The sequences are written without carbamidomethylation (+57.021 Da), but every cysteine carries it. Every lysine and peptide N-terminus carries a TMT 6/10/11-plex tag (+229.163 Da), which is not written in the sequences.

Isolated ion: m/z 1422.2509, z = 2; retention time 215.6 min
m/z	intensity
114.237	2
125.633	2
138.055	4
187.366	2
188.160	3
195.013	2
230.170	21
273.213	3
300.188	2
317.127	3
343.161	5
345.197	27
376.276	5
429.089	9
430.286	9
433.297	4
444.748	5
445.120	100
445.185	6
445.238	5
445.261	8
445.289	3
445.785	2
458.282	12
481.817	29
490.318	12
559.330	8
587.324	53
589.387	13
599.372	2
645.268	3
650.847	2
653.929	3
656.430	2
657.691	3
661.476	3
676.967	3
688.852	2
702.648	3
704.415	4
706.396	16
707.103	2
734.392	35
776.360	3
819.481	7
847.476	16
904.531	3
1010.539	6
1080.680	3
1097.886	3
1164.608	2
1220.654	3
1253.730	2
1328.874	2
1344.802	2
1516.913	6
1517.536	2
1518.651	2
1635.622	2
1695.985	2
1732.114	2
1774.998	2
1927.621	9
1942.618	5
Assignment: DIEFIYTAPSSAVCGVSLDVGGK
Certainty: firm
PTMs: only the fixed ones
Monoisotopic mass: 2842.4828 Da
Intensity explained: 50%
Bonds covered: 13 of 22
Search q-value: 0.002
Observed mass: 2842.487 Da
Peak assignments: 587.32 -> b3, 734.39 -> b4, 345.20 -> b1, 230.17 -> cleaved tag, 706.40 -> a4, 847.48 -> b5, 589.39 -> y4, 490.32 -> y3, 458.28 -> b2, 430.29 -> a2, 559.33 -> a3, 819.48 -> a5, 1010.54 -> b6, 376.28 -> y1, 343.16 -> int. APSS, 433.30 -> y2, 704.42 -> y5, 904.53 -> y7, 1220.65 -> y10, 317.13 -> int. VCG, 1164.61 -> b8-H2O

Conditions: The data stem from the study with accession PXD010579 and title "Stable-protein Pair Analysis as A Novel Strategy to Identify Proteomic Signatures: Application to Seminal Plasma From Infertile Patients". organism=Homo sapiens. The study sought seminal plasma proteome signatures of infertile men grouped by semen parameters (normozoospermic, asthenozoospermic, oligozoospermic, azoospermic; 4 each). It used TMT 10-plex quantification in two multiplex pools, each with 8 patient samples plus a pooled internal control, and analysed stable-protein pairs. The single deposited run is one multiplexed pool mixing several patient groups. Sample conditions: material: seminal plasma. The protease used was trypsin. How were the spectra acquired? On LTQ Orbitrap Velos, using HCD.